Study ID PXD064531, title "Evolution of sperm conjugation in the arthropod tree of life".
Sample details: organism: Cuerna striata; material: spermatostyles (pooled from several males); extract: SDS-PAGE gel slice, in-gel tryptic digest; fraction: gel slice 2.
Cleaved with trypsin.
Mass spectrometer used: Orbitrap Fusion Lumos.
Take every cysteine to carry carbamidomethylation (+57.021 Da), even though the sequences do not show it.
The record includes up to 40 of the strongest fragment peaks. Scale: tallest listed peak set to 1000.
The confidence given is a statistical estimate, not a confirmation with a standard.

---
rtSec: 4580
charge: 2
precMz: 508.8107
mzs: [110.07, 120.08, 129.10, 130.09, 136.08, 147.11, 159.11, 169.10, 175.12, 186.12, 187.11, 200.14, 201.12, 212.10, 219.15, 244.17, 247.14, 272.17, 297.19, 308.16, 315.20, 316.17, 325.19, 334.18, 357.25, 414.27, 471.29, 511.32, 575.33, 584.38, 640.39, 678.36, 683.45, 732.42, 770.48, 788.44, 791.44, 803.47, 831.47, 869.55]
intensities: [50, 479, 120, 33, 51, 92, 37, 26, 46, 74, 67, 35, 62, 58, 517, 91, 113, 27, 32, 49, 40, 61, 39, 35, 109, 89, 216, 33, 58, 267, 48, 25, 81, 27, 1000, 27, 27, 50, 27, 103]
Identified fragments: 147.11 (y1+ +K), 357.25 (y3+ +PL), 414.27 (y4+ +G), 471.29 (y5+ +G), 584.38 (y6+ +L), 683.45 (y7+ +V), 770.48 (y8+ +S), 869.55 (y9+ +V), 247.14 (b2+ +FV), 334.18 (b3+ +S), 129.10 (y1-H2O+), 130.09 (y1-NH3+), 316.17 (b3-H2O+), 219.15 (a2+), 159.11 (int VS-CO), 169.10 (int VS-H2O), 187.11 (int VS), 212.10 (int GGP), 325.19 (int LGGP), 120.08 (Imm-F)
Assignment: FVSVLGGPLK
Chance of being right: 0.99
Alternative assignments: -
Cleavages seen: 8 of 9
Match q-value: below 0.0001
Precursor neutral mass: 1015.607 Da
Residues whose order the peaks leave open: P8-L9